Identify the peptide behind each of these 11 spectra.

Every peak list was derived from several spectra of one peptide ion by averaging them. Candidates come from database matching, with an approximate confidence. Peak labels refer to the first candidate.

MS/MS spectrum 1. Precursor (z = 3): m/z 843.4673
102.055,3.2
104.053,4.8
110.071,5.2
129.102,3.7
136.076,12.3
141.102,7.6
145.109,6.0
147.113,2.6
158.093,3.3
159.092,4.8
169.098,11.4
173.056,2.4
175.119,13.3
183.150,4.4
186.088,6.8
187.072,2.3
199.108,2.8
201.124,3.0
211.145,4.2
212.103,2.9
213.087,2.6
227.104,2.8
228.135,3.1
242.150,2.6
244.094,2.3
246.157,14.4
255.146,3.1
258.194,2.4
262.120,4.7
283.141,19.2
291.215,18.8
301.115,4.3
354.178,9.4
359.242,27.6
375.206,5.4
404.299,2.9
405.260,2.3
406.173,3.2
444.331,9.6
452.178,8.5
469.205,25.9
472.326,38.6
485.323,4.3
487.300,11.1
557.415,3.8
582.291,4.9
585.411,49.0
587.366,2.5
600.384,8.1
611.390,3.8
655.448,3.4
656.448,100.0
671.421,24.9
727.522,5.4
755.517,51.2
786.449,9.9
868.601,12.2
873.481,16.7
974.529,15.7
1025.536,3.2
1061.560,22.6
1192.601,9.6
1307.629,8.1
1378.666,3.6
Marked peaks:
- y1 +R, 175.12
- y4 +QIA, 487.30
- y5 +L, 600.38
- y6 +A, 671.42
- y7 +D, 786.45
- y8 +S, 873.48
- y9 +T, 974.53
- y10 +S, 1061.56
- y11 +M, 1192.60
- y12 +D, 1307.63
- y13 +A, 1378.67
- b1 +[iTRAQ4plex]-T, 246.16
- b2 +I, 359.24
- b3 +I, 472.33
- b4 +L, 585.41
- b5 +A, 656.45
- b6 +V, 755.52
- b7 +L, 868.60
- y1-NH3, 158.09
- a3, 444.33
- a4, 557.42
- a6, 727.52
- internal PA-CO, 141.10
- internal PA, 169.10
- internal LP-CO, 183.15
- internal AN, 186.09
- internal AD, 187.07
- internal LP, 211.15
- internal LQ, 242.15
- internal PAN, 283.14
- internal NAD, 301.12
- internal PANA, 354.18
- internal PANAD, 469.21
- M immonium, 104.05
- cleaved tag, 145.11
Likeliest peptide: [iTRAQ4plex]-TIILAVLPANADMSTSDALQIAR
Reliability: 99%
Modifications: an iTRAQ 4-plex tag on the N-terminus
Calculated monoisotopic mass: 2527.3802 Da
Bond coverage: 18 of 22

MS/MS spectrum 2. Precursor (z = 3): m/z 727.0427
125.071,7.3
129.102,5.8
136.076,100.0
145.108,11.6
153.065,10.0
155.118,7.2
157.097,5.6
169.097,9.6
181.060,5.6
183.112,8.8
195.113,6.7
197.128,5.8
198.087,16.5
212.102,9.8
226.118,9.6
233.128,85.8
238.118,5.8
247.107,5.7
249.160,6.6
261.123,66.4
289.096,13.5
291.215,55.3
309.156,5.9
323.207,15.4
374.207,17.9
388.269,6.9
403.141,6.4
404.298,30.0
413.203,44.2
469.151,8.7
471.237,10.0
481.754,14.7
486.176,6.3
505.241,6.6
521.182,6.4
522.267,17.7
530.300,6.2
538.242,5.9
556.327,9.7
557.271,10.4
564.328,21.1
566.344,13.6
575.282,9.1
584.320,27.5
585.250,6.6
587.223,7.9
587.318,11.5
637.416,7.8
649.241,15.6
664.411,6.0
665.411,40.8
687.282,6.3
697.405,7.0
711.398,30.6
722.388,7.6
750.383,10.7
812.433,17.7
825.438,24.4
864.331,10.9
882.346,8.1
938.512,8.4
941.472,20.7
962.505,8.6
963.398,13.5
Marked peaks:
- y1 +K[iTRAQ4plex], 291.22
- y2 +I, 404.30
- y3 +C[Carbamidomethyl], 564.33
- y4 +F, 711.40
- y5 +N, 825.44
- y6 +H, 962.51
- y6²⁺, 481.75
- b2 +[iTRAQ4plex]-YY, 471.24
- b3 +I, 584.32
- b4 +I, 697.41
- b5 +D, 812.43
- b6 +E, 941.47
- a3, 556.33
- Y immonium, 136.08
- cleaved tag, 145.11
Likeliest peptide: [iTRAQ4plex]-YYIIDEYIHNFC[Carbamidomethyl]IK[iTRAQ4plex]
Reliability: 99%
Modifications: an iTRAQ 4-plex tag on the N-terminus, carbamidomethylation on C12 and an iTRAQ 4-plex tag on K14
Calculated monoisotopic mass: 2178.1063 Da
Bond coverage: 11 of 13

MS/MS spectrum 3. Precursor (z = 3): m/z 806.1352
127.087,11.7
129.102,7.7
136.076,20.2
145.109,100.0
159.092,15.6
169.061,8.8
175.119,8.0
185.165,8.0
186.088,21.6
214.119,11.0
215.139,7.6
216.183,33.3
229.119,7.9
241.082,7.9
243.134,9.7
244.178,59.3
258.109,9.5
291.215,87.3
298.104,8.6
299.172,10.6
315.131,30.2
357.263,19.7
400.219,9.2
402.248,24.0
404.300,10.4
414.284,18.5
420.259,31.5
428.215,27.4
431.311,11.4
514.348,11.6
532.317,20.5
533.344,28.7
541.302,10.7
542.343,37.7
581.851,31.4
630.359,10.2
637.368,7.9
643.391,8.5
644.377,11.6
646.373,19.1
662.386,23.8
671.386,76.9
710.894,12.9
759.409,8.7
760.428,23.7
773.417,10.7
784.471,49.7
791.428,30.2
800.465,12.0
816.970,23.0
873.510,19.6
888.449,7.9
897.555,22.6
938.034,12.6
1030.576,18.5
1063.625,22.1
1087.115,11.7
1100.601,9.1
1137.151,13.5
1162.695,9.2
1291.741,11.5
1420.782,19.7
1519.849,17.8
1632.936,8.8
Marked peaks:
- y1 +K[iTRAQ4plex], 291.22
- y2 +E, 420.26
- y3 +I, 533.34
- y4 +E, 662.39
- y5 +E, 791.43
- y6 +K[iTRAQ4plex], 1063.63
- y6²⁺, 532.32
- y7 +V, 1162.70
- y7²⁺, 581.85
- y8 +E, 1291.74
- y8²⁺, 646.37
- y9 +E, 1420.78
- y9²⁺, 710.89
- y10 +V, 1519.85
- y10²⁺, 760.43
- y11 +I, 1632.94
- y11²⁺, 816.97
- y12²⁺ +I, 873.51
- y13²⁺ +E, 938.03
- y15²⁺ +GQ, 1030.58
- y16²⁺ +I, 1087.12
- b1 +[iTRAQ4plex]-V, 244.18
- b2 +I, 357.26
- b3 +G, 414.28
- b4 +Q, 542.34
- b5 +E, 671.39
- b6 +I, 784.47
- b7 +I, 897.56
- y2-H2O, 402.25
- y4-H2O, 644.38
- y5-H2O, 773.42
- y8-H2O²⁺, 637.37
- a1, 216.18
- a4, 514.35
- a5, 643.39
- prec-NH3³⁺, 800.47
- internal GQ, 186.09
- internal EI-CO, 215.14
- internal VE, 229.12
- internal EI, 243.13
- internal QE, 258.11
- internal IGQ, 299.17
- internal GQE, 315.13
- internal IGQE, 428.22
- internal EEVK[iTRAQ4plex], 630.36
- cleaved tag, 145.11
Likeliest peptide: [iTRAQ4plex]-VIGQEIIVEEVK[iTRAQ4plex]EEIEK[iTRAQ4plex]
Reliability: 99%
Modifications: an iTRAQ 4-plex tag on the N-terminus, an iTRAQ 4-plex tag on K12 and an iTRAQ 4-plex tag on K17
Calculated monoisotopic mass: 2415.3838 Da
Bond coverage: 16 of 16

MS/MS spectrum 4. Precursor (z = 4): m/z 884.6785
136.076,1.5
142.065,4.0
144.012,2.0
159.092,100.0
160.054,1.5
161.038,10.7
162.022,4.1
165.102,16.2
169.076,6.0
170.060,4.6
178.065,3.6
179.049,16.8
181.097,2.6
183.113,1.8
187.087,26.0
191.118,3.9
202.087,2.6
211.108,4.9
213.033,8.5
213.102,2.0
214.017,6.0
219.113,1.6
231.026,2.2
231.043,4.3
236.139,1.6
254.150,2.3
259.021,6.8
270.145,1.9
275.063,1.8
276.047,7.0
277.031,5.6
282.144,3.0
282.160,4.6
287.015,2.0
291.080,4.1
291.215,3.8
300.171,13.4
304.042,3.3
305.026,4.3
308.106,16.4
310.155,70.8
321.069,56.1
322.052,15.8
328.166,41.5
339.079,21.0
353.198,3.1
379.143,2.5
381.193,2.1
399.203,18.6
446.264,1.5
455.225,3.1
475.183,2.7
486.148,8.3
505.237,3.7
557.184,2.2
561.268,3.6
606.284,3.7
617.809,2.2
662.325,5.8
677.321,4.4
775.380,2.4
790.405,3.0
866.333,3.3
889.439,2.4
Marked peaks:
- y3²⁺ +ADR, 181.10
- y5 +GS, 505.24
- y6 +T, 606.28
- y7 +A, 677.32
- y8 +L, 790.41
- b9²⁺, 561.27
- b10²⁺ +L, 617.81
- b13²⁺ +VTD, 775.38
- b15²⁺ +LD, 889.44
Likeliest peptide: [iTRAQ4plex]-VAHLGC[Carbamidomethyl]HSDLVTDLDFSPFDDFLLATGSADR
Reliability: 90%
Modifications: an iTRAQ 4-plex tag on the N-terminus and carbamidomethylation on C6
Calculated monoisotopic mass: 3534.6847 Da
Bond coverage: 9 of 30

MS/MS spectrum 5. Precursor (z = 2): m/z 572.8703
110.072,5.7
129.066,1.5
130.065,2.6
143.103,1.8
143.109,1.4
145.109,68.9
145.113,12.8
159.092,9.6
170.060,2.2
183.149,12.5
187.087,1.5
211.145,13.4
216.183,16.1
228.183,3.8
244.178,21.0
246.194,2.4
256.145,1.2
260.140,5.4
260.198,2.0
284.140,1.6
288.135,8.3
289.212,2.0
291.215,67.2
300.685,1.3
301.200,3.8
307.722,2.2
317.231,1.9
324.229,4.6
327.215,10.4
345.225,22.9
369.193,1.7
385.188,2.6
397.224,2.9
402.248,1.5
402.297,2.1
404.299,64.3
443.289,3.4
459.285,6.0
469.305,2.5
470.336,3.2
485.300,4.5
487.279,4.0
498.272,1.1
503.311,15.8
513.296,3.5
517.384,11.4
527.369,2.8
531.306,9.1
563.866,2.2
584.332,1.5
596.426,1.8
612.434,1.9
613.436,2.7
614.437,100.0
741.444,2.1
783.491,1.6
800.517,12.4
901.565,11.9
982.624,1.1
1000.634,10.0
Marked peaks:
- y1 +K[iTRAQ4plex], 291.22
- y2 +L, 404.30
- y3 +I, 517.38
- y4 +P, 614.44
- y4²⁺, 307.72
- y5 +W, 800.52
- y6 +T, 901.57
- b1 +[iTRAQ4plex]-V, 244.18
- b2 +T, 345.23
- b3 +W, 531.31
- b5 +PI, 741.44
- y4-H2O, 596.43
- y5-NH3, 783.49
- b2-H2O, 327.22
- b3-H2O, 513.30
- a1, 216.18
- a2, 317.23
- a3, 503.31
- prec-H2O²⁺, 563.87
- internal PI-CO, 183.15
- internal PI, 211.15
- internal WP-CO, 256.15
- internal TW-CO, 260.14
- internal WP, 284.14
- internal TW, 288.14
- internal PIL, 324.23
- internal TWP, 385.19
- internal WPI, 397.22
- internal TWPI, 498.27
- W immonium, 159.09
- cleaved tag, 145.11
Likeliest peptide: [iTRAQ4plex]-VTWPILK[iTRAQ4plex]
Reliability: 99%
Modifications: an iTRAQ 4-plex tag on the N-terminus and an iTRAQ 4-plex tag on K7
Calculated monoisotopic mass: 1143.7260 Da
Bond coverage: 6 of 6

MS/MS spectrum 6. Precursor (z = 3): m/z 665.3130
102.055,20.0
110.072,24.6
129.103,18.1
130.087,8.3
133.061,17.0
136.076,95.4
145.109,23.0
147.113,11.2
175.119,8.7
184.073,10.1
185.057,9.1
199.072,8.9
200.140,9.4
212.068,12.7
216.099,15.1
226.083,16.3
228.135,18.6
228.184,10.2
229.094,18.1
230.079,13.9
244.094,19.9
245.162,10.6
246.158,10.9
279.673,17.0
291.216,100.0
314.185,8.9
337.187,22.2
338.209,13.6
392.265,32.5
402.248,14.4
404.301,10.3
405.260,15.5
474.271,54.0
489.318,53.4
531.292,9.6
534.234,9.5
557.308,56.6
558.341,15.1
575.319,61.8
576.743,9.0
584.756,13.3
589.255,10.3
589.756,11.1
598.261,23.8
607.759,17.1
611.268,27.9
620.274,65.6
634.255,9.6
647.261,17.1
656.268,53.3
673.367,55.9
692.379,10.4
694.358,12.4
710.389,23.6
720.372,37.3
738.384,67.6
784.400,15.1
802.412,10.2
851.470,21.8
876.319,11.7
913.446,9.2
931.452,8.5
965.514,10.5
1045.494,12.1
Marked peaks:
- y1 +K[iTRAQ4plex], 291.22
- y2 +T, 392.27
- y3 +P, 489.32
- y3²⁺, 245.16
- b1 +[iTRAQ4plex]-T, 246.16
- b3 +LD, 474.27
- b4 +T, 575.32
- b5 +Y, 738.38
- b6 +I, 851.47
- b7 +N, 965.51
- y4-H3PO4, 558.34
- y4-H3PO4²⁺, 279.67
- y5-H3PO4, 673.37
- y5-H3PO4²⁺, 337.19
- y6-H3PO4, 802.41
- y7-H3PO4, 931.45
- y8-H3PO4, 1045.49
- y9-NH3²⁺, 620.27
- b4-H2O, 557.31
- b5-H2O, 720.37
- a5, 710.39
- internal IN-CO, 200.14
- internal NE-CO, 216.10
- internal NE-H2O, 226.08
- internal IN, 228.14
- internal NE, 244.09
- E immonium, 102.06
- Y immonium, 136.08
- cleaved tag, 145.11
Likeliest peptide: [iTRAQ4plex]-TLDTYINEEDS[Phospho]PTK[iTRAQ4plex]
Reliability: 99%
Modifications: an iTRAQ 4-plex tag on the N-terminus, phosphorylation on S11 and an iTRAQ 4-plex tag on K14
Calculated monoisotopic mass: 1992.9173 Da
Bond coverage: 9 of 13
From protein: Metacaspase-3 (MCA3, Q8ILT4)
Position in protein: 42-55
Taxon: Plasmodium falciparum

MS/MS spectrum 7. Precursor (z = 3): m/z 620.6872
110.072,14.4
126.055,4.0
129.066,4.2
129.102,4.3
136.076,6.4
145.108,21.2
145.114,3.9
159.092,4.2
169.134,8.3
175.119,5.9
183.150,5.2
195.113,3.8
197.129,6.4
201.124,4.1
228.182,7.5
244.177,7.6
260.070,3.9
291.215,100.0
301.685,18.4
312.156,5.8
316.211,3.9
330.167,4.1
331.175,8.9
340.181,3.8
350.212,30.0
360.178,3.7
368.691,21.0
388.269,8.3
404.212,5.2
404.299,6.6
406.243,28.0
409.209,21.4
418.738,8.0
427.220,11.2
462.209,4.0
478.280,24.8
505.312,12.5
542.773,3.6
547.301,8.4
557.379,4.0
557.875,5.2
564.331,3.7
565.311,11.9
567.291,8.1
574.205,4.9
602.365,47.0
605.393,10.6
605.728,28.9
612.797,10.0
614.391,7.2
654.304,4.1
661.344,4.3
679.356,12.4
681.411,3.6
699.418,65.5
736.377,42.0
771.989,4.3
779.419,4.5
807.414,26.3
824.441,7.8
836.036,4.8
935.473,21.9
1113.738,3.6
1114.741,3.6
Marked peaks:
- y1 +K[iTRAQ4plex], 291.22
- y2 +D, 406.24
- y3 +V, 505.31
- y4 +P, 602.37
- y4²⁺, 301.69
- y5 +P, 699.42
- y5²⁺, 350.21
- b1 +[iTRAQ4plex]-V, 244.18
- b3 +YA, 478.28
- b4 +S, 565.31
- b5 +N, 679.36
- b6 +G, 736.38
- b7 +A, 807.41
- b8 +Q, 935.47
- y2-NH3²⁺, 195.11
- y5-H2O, 681.41
- b4-H2O, 547.30
- b5-H2O, 661.34
- a7, 779.42
- internal GA, 129.07
- internal PV-CO, 169.13
- internal PV, 197.13
- internal PVD, 312.16
- internal PPVD, 409.21
- Y immonium, 136.08
- cleaved tag, 145.11
Likeliest peptide: [iTRAQ4plex]-VYASNGAQIIPPVDK[iTRAQ4plex]
Reliability: 99%
Modifications: an iTRAQ 4-plex tag on the N-terminus and an iTRAQ 4-plex tag on K15
Calculated monoisotopic mass: 1859.0396 Da
Bond coverage: 12 of 14

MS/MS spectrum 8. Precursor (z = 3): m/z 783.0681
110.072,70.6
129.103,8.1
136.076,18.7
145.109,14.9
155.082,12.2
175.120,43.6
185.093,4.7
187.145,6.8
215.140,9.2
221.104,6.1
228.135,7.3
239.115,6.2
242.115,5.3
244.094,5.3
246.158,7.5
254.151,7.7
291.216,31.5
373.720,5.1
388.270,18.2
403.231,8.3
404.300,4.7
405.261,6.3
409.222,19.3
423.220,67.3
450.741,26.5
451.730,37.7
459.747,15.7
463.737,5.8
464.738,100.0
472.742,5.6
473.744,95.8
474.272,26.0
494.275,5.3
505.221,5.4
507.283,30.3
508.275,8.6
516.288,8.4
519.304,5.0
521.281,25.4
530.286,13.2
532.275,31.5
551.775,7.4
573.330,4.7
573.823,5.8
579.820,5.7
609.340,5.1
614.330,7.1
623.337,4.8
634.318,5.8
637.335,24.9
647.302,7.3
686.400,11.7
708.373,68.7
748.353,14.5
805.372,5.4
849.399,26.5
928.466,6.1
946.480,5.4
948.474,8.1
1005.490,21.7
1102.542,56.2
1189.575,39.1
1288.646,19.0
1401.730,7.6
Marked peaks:
- y1 +R, 175.12
- y3 +ID, 403.23
- y4 +E, 532.28
- y5 +D, 647.30
- y6 +T, 748.35
- y7 +T, 849.40
- y8 +V, 948.47
- y9 +G, 1005.49
- y10 +P, 1102.54
- y10²⁺, 551.78
- y11 +S, 1189.58
- y12 +V, 1288.65
- y13 +L, 1401.73
- b1 +[iTRAQ4plex]-T, 246.16
- b3 +LD, 474.27
- b4 +Y, 637.34
- b5 +A, 708.37
- b6²⁺ +H, 423.22
- b7 +T, 946.48
- b7²⁺, 473.74
- b8²⁺ +L, 530.29
- b9²⁺ +V, 579.82
- b10²⁺ +S, 623.34
- b7-H2O, 928.47
- b7-H2O²⁺, 464.74
- b8-H2O²⁺, 521.28
- b10-H2O²⁺, 614.33
- a4, 609.34
- internal PG, 155.08
- internal SP, 185.09
- internal TL-CO, 187.15
- internal TL, 215.14
- internal HT-H2O, 221.10
- internal HT, 239.12
- internal SPG, 242.12
- internal PGV, 254.15
- H immonium, 110.07
- Y immonium, 136.08
- cleaved tag, 145.11
Likeliest peptide: [iTRAQ4plex]-TLDYAHTLVSPGVTTDEIDR
Reliability: 99%
Modifications: an iTRAQ 4-plex tag on the N-terminus
Calculated monoisotopic mass: 2346.1825 Da
Bond coverage: 17 of 19
From protein: Methionine aminopeptidase 1b (METAP1b, Q8IJP2)
Position in protein: 271-290
Taxon: Plasmodium falciparum

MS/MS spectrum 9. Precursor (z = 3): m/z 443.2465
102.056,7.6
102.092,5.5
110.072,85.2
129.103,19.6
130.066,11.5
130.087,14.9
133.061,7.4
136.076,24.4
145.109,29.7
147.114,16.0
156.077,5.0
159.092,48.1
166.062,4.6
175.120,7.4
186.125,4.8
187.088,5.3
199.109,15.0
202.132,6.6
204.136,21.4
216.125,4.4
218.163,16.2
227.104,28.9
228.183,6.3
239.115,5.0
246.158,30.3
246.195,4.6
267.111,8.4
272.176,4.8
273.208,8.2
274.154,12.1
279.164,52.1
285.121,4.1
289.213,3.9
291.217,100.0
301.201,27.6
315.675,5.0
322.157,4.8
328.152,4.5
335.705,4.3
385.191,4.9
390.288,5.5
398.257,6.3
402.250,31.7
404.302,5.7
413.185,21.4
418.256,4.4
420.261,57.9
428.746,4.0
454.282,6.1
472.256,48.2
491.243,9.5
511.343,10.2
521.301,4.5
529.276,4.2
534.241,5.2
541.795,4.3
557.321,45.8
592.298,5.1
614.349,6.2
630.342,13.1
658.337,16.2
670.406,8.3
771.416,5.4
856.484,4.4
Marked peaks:
- y1 +K[iTRAQ4plex], 291.22
- y2 +E, 420.26
- y3 +H, 557.32
- y3²⁺, 279.16
- y4 +I, 670.41
- y4²⁺, 335.71
- y5 +W, 856.48
- y5²⁺, 428.75
- y7²⁺ +PE, 541.80
- b1 +[iTRAQ4plex]-T, 246.16
- b3 +PE, 472.26
- b4 +W, 658.34
- b5 +I, 771.42
- y1-H2O, 273.21
- y2-H2O, 402.25
- a1, 218.16
- a4, 630.34
- internal PE-CO, 199.11
- internal PE, 227.10
- internal HE-CO, 239.12
- internal HE, 267.11
- internal PEW, 413.19
- E immonium, 102.06
- H immonium, 110.07
- W immonium, 159.09
- cleaved tag, 145.11
Likeliest peptide: [iTRAQ4plex]-TPEWIHEK[iTRAQ4plex]
Reliability: 99%
Modifications: an iTRAQ 4-plex tag on the N-terminus and an iTRAQ 4-plex tag on K8
Calculated monoisotopic mass: 1326.7176 Da
Bond coverage: 6 of 7
From protein: Falcilysin (FLN, Q76NL8)
Position in protein: 57-64
Taxon: Plasmodium falciparum

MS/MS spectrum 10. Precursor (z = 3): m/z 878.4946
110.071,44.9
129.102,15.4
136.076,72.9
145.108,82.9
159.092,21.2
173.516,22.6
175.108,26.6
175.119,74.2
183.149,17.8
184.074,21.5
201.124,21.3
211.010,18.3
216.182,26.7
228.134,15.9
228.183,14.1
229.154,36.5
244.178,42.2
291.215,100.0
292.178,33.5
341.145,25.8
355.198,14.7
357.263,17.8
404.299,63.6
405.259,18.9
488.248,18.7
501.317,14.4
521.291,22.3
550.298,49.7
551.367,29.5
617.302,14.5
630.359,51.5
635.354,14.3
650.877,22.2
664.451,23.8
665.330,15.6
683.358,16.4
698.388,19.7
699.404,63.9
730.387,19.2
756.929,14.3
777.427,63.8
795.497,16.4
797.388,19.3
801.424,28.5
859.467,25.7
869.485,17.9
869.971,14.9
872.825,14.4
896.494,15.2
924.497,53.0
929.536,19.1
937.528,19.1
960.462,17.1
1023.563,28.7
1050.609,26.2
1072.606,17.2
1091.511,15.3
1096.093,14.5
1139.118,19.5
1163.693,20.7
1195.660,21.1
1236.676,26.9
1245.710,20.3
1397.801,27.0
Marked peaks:
- y1 +R, 175.12
- y4 +LFD, 550.30
- y5 +D, 665.33
- y6 +K[iTRAQ4plex], 937.53
- y7 +L, 1050.61
- y8 +L, 1163.69
- y9²⁺ +H, 650.88
- y10 +P, 1397.80
- y10²⁺, 699.40
- y18²⁺, 1139.12
- y19²⁺ +L, 1195.66
- b1 +[iTRAQ4plex]-V, 244.18
- b2 +L, 357.26
- b4 +SG, 501.32
- b5 +E, 630.36
- b6 +F, 777.43
- b7 +F, 924.50
- b8 +V, 1023.56
- b10 +VN, 1236.68
- a1, 216.18
- a7, 896.49
- prec-NH3³⁺, 872.83
- internal LS, 201.12
- H immonium, 110.07
- cleaved tag, 145.11
Likeliest peptide: [iTRAQ4plex]-VLSGEFFVVNPHLLK[iTRAQ4plex]DLFDR
Reliability: 99%
Modifications: an iTRAQ 4-plex tag on the N-terminus and an iTRAQ 4-plex tag on K15
Calculated monoisotopic mass: 2632.4621 Da
Bond coverage: 15 of 19

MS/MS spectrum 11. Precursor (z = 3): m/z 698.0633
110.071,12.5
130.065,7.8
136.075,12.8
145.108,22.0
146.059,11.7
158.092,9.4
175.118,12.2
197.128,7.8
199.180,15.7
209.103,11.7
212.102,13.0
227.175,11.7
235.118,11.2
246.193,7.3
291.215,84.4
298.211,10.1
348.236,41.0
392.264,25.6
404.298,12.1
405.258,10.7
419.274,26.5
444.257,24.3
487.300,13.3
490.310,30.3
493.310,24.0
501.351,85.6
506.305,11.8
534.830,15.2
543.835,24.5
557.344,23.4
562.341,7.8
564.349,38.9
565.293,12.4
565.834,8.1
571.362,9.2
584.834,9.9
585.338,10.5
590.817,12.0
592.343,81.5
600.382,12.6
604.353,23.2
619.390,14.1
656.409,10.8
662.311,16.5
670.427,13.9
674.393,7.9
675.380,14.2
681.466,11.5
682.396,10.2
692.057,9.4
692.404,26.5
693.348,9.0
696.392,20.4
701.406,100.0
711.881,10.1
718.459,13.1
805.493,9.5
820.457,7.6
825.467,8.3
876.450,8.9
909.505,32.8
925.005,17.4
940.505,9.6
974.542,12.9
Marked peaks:
- y1 +K[iTRAQ4plex], 291.22
- y2 +G, 348.24
- y3 +A, 419.27
- y4 +A, 490.31
- y5 +N, 604.35
- y6 +P, 701.41
- y8 +AH, 909.51
- y10²⁺ +RD, 590.82
- y12²⁺ +LE, 711.88
- y16²⁺, 925.01
- b3 +[iTRAQ4plex]-VAE, 444.26
- b4 +L, 557.34
- b5 +L, 670.43
- b8²⁺ +LER, 534.83
- b9²⁺ +D, 592.34
- b11²⁺ +AH, 696.39
- prec-H2O³⁺, 692.06
- internal LL-CO, 199.18
- internal AH, 209.10
- internal PN, 212.10
- internal LL, 227.18
- internal HP, 235.12
- H immonium, 110.07
- cleaved tag, 145.11
Likeliest peptide: [iTRAQ4plex]-VAELLLERDAHPNAAGK[iTRAQ4plex]
Reliability: 99%
Modifications: an iTRAQ 4-plex tag on the N-terminus and an iTRAQ 4-plex tag on K17
Calculated monoisotopic mass: 2091.1680 Da
Bond coverage: 13 of 16

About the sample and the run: Organism(s): Plasmodium falciparum. Fragmentation type: HCD.